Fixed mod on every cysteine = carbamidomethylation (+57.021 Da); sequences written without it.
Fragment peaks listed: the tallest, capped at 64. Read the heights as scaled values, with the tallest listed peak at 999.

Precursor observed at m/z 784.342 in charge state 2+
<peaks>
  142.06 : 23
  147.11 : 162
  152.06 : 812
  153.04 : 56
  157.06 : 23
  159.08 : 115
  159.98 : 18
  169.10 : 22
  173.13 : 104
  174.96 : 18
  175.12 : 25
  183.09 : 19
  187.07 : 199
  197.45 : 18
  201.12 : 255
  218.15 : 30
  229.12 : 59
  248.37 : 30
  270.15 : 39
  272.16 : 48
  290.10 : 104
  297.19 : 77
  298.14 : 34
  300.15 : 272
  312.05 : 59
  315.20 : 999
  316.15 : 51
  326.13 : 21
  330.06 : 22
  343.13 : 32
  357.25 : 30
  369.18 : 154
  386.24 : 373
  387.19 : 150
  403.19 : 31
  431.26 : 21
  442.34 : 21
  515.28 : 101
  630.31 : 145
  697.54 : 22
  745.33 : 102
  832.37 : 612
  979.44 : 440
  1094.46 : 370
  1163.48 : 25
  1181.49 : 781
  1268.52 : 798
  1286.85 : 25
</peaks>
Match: ADLSSDFSDDEAPAK
P(correct): 0.99
Modified residues: none | Theoretical neutral mass: 1566.6686 Da | Intensity explained: 82% | Species: Caenorhabditis elegans | Order not shown by the fragments: A1-D2
Peak identities: 147.11: y1, 218.15: y2, 315.20: y3, 386.24: y4, 515.28: y5, 630.31: y6, 745.33: y7, 832.37: y8, 979.44: y9, 1094.46: y10, 1181.49: y11, 1268.52: y12, 187.07: b2, 300.15: b3, 387.19: b4, 201.12: y2-NH3, 297.19: y3-H2O, 1163.48: y11-H2O, 369.18: b4-H2O, 159.08: a2, 272.16: a3, 169.10: AP internal, 229.12: DL internal, 290.10: SSD internal, 298.14: EAP internal, 316.15: DLS internal

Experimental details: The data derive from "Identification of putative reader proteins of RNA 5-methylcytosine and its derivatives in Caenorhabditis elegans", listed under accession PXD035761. The material is from Caenorhabditis elegans. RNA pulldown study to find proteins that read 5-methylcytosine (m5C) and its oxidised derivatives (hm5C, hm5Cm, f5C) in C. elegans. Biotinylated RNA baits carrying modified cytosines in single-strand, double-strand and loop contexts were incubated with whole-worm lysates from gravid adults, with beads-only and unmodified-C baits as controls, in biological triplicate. Conditions of this sample: material: whole worm lysate, RNA bait pulldown; time: gravid adult; medium: NGM plates with E. coli HB101. The sample was digested using trypsin. The mass spectrometer was Q Exactive. Note that fragments of known charge are reported as if singly charged.